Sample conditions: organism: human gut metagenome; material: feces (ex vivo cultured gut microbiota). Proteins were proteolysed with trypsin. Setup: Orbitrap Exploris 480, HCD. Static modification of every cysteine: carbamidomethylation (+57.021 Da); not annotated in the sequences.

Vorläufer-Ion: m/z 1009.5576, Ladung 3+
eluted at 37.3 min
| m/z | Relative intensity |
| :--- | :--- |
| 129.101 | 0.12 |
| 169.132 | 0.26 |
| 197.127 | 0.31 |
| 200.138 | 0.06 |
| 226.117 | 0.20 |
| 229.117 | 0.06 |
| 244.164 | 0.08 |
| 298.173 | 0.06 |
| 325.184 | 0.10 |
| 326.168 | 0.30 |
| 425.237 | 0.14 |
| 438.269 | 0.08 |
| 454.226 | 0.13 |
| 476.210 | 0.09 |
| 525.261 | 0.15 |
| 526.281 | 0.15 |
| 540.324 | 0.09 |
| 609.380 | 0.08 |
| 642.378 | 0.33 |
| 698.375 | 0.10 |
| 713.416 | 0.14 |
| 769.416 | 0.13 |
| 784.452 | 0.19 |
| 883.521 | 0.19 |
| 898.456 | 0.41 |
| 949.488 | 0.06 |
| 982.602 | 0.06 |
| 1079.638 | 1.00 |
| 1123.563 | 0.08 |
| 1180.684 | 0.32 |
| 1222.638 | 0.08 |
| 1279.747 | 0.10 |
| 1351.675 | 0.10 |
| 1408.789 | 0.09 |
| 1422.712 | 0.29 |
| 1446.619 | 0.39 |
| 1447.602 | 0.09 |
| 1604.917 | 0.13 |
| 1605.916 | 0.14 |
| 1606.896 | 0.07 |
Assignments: y1-H2O 129.101 | internal PV-CO 169.132 | internal PV 197.127 | b2 200.138 | internal PQ 226.117 | internal VE 229.117 | y2 244.164 | internal VTP 298.173 | internal PQV 325.184 | internal PVE 326.168 | internal PVEV 425.237 | internal PVVAA 438.269 | internal EPQV 454.226 | internal PQVEA 525.261 | internal PVEVT 526.281 | y11(2+) 540.324 | y6 642.378 | b6 698.375 | y7 713.416 | b7 769.416 | y8 784.452 | y9 883.521 | b8 898.456 | y11 1079.638 | b10 1123.563 | y12 1180.684 | b11 1222.638 | y13 1279.747 | b12 1351.675 | y14 1408.789 | b13 1422.712 | y16 1604.917 | y16 M+1 1605.916
Proposed sequence: AKQQELAEPQVEAPVEVTPVVAAPVTTPK 99%
Modifications: none; Theoretical neutral mass: 3025.6336 Da; Error: +5.7 ppm; Intensity explained: 88%; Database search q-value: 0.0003; Observed mass: 3025.651 Da; Order not fixed by the main ion series: A1-K2, Q3-L6, P9-Q10, P14-V15, P19-V20, P24-T27, P28-K29